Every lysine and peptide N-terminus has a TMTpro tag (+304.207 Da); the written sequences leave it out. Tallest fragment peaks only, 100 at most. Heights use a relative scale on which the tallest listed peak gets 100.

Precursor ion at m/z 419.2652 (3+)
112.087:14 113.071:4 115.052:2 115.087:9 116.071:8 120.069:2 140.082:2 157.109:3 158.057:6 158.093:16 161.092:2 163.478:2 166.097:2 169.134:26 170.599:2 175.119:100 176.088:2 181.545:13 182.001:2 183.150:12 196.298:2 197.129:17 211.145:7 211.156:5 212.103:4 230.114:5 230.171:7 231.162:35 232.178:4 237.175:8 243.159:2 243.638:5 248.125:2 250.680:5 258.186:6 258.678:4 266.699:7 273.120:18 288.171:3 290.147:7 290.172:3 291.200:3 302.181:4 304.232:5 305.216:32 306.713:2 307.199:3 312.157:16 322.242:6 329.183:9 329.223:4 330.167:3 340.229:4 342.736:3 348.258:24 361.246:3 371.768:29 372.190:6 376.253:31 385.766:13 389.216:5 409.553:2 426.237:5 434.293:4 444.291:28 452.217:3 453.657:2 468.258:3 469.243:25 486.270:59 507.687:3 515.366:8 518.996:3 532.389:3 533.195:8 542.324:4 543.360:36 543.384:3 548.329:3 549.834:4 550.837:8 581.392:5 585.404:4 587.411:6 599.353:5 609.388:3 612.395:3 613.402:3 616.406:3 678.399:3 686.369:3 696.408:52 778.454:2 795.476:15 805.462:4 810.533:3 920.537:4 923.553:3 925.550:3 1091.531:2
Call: RVPIPVDR
Match probability: 99%
PTMs: only the fixed ones
Theoretical neutral mass: 1254.7733 Da
Explained intensity: 59%
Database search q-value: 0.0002
Organism: Mus musculus
Precursor neutral mass: 1254.774 Da
Order not shown by the fragments: none
Ions assigned: 175.119 -> y1 | 486.270 -> y4 | 696.408 -> y6 | 543.360 -> b2-NH3 | 231.162 -> b1++ | 305.216 -> whole tag | 169.134 -> int(VP-CO) | 469.243 -> y4-NH3 | 273.120 -> y2-NH3 | 197.129 -> int(VP) | 158.093 -> y1-NH3 | 312.157 -> int(PVD) | 795.476 -> y7 | 112.087 -> immonium R-NH3 | 385.766 -> b4++ | 183.150 -> int(PI-CO) | 290.147 -> y2 | 211.145 -> int(PI) | 372.190 -> y3-NH3 | 243.638 -> y4++ | 389.216 -> y3 | 599.353 -> y5 | 329.223 -> b3++ | 434.293 -> b5++ | 157.109 -> y1-H2O | 468.258 -> y4-H2O | 532.389 -> a2 | 678.399 -> y6-H2O | 778.454 -> y7-NH3

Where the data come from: organism=Mus musculus. The sample: strain: Ts65Dn x B6C3F1 offspring; material: cerebral cortex synaptic fraction; extract: Triton-insoluble synaptic fraction. The sample was digested using trypsin. Instrument: Orbitrap Fusion.